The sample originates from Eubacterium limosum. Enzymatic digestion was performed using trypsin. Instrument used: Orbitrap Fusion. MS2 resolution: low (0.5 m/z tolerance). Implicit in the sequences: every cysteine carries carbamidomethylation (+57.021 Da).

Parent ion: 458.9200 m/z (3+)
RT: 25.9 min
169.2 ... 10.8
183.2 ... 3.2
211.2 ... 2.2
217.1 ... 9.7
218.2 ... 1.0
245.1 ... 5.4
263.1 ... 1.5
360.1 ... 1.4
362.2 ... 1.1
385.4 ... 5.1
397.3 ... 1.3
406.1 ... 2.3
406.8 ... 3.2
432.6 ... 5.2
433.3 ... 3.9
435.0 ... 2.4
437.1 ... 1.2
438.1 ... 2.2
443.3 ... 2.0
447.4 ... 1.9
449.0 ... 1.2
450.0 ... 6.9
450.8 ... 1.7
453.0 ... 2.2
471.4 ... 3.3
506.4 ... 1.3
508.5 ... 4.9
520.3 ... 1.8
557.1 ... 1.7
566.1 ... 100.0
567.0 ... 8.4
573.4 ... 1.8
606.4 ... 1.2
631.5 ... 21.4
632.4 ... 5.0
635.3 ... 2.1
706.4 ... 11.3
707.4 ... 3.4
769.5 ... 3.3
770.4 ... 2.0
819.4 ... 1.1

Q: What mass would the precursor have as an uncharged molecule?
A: 1373.738 Da = 3 × (m/z − 1.00728).

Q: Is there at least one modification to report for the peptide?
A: Nope.

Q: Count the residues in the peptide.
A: A total of 12 residues.

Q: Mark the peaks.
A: y7 = 769.5 | y7 2+ = 385.4 | y8 2+ +V = 435.0 | y9 2+ +F = 508.5 | y10 2+ +D = 566.1 | y11 2+ +M = 631.5 | b2 +LM = 245.1 | a2 = 217.1 | prec-H2O 3+ = 453.0 | y7 13C = 770.4

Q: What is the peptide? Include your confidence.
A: LMDFVPVSPNKK
Confidence in the match: very high

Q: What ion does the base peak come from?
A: It is y10 2+ at m/z 566.1: the last 10 residues (DFVPVSPNKK), charge 2+.